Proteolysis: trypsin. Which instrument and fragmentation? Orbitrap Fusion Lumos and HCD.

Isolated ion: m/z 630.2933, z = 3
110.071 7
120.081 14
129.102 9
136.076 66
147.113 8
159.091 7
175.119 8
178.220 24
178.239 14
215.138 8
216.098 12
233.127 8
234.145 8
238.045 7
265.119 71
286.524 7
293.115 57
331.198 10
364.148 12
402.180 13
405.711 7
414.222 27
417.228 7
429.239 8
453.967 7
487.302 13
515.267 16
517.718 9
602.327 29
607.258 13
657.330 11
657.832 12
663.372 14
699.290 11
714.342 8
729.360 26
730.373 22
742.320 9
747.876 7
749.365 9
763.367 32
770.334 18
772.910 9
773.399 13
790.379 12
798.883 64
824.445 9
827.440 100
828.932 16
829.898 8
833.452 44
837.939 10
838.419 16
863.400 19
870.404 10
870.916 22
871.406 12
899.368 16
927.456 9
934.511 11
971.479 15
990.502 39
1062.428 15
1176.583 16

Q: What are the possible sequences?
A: YEAPDHWYPQDLQAR
Assignment confidence: 0.99

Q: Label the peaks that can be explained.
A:
y1	175.119
y4	487.302
y5	602.327
y6	730.373
y7	827.440
y7++	414.222
y8	990.502
y9	1176.583
y10++	657.330
y12++	763.367
y13++	798.883
y14++	863.400
b2	293.115
b3	364.148
b7	899.368
b8	1062.428
y7-NH3++	405.711
y13-NH3++	790.379
a2	265.119
int. PDHWY	699.290
imm(H)	110.071
imm(Y)	136.076
imm(W)	159.091
y10++ iso1	657.832

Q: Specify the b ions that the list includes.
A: b2, b3, b7 and b8.

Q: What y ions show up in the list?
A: y1, y4, y5, y6, y7, y8, y9, y10, y12, y13 and y14.

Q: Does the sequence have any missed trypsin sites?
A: None.

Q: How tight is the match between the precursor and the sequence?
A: From the calculated m/z, 630.2919, an error of +2.1 ppm follows.